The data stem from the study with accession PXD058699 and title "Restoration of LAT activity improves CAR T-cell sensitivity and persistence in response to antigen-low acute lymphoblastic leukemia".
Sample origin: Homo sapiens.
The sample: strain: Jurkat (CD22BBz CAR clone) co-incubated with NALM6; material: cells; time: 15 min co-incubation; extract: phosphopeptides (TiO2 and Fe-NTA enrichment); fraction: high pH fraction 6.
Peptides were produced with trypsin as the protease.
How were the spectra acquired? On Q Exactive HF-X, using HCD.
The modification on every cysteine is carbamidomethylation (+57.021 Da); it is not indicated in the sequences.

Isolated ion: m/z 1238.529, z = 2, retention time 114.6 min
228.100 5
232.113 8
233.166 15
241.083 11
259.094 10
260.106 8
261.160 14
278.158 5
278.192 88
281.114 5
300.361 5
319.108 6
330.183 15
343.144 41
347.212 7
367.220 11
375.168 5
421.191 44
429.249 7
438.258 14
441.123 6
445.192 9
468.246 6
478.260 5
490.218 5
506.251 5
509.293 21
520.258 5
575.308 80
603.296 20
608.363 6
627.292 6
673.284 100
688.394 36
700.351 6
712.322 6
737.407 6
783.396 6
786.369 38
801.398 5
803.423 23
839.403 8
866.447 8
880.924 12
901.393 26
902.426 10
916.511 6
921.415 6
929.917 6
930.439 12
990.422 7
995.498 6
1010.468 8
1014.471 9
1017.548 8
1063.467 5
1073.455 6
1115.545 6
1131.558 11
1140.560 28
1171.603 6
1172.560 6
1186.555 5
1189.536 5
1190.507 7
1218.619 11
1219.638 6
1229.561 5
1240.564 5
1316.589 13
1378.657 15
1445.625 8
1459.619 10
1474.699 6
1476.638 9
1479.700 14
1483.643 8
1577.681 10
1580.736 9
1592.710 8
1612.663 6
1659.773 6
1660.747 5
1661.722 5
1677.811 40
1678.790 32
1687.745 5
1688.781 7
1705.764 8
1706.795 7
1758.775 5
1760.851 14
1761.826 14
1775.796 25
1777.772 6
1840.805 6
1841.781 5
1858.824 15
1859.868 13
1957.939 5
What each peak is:
m/z 278.192: y2+ +PR(+6)
m/z 445.192: y3+ +S(ph)
m/z 673.284: y5+ +PM
m/z 786.369: y6+ +L
m/z 901.393: y7+ +D
m/z 1014.471: y8+ +I
m/z 1229.561: y10+ +NT
m/z 1316.589: y11+ +S
m/z 1476.638: y12+ +C
m/z 1577.681: y13+ +T
m/z 1775.796: y15+ +PT
m/z 261.160: b2+ +FI
m/z 421.191: b3+ +C
m/z 520.258: b4+ +V
m/z 347.212: y3-H3PO4+
m/z 478.260: y4-H3PO4+
m/z 575.308: y5-H3PO4+
m/z 688.394: y6-H3PO4+
m/z 803.423: y7-H3PO4+
m/z 916.511: y8-H3PO4+
m/z 1017.548: y9-H3PO4+
m/z 1218.619: y11-H3PO4+
m/z 1378.657: y12-H3PO4+
m/z 1459.619: y12-NH3+
m/z 1479.700: y13-H3PO4+
m/z 1580.736: y14-H3PO4+
m/z 1661.722: y14-NH3+
m/z 1677.811: y15-H3PO4+
m/z 1758.775: y15-NH3+
m/z 839.403: y15-H3PO4++
m/z 1858.824: y16-H3PO4+
m/z 929.917: y16-H3PO4++
m/z 603.296: b5-H3PO4+
m/z 700.351: b6-H3PO4+
m/z 801.398: b7-H3PO4+
m/z 1592.710: b14-H3PO4+
m/z 233.166: a2+
m/z 1189.536: prec-H3PO4++
m/z 232.113: int CV-CO
m/z 260.106: int CV
m/z 441.123: int CVT(ph)
Putative IDs:
#1 FICVT(ph)PTTCSNTIDLPMS(ph)PR(+6) (confidence 0.99)
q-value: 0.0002
From protein: Signal transducer and activator of transcription 3 (STAT3, P40763)